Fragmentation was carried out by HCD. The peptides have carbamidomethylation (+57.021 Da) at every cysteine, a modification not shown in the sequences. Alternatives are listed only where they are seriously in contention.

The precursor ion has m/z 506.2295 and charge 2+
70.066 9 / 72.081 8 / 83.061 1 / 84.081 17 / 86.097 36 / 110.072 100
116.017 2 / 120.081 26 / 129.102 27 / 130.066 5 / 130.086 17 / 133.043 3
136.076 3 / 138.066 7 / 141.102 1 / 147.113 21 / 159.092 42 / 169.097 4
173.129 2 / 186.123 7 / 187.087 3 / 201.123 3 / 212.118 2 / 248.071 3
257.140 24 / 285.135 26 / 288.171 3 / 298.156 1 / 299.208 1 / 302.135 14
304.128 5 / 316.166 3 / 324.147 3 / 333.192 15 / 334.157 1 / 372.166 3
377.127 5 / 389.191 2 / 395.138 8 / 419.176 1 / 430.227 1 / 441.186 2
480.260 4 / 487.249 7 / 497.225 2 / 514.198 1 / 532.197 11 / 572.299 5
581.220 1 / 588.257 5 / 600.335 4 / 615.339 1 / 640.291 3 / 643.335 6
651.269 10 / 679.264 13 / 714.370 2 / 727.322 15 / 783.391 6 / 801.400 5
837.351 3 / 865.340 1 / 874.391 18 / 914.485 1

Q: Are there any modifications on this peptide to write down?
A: No modifications to list.

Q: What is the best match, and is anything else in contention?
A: HFSCFWK
Confidence in the match: 0.99

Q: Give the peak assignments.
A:
- y(1), 147.113
- y(2), 333.192
- y(3), 480.260
- y(4), 640.291
- y(5), 727.322
- y(6), 874.391
- b(2), 285.135
- b(3), 372.166
- b(4), 532.197
- b(5), 679.264
- b(6), 865.340
- y(1)-H2O, 129.102
- y(1)-NH3, 130.086
- y(2)-NH3, 316.166
- a(2), 257.140
- a(5), 651.269
- a(6), 837.351
- parent-H2O++, 497.225
- int(SC), 248.071
- int(FW), 334.157
- int(FSC-H2O), 377.127
- int(FSC), 395.138
- int(SCFW), 581.220
- immonium K-NH3, 84.081
- immonium H, 110.072
- immonium F, 120.081
- immonium C(cam), 133.043
- immonium W, 159.092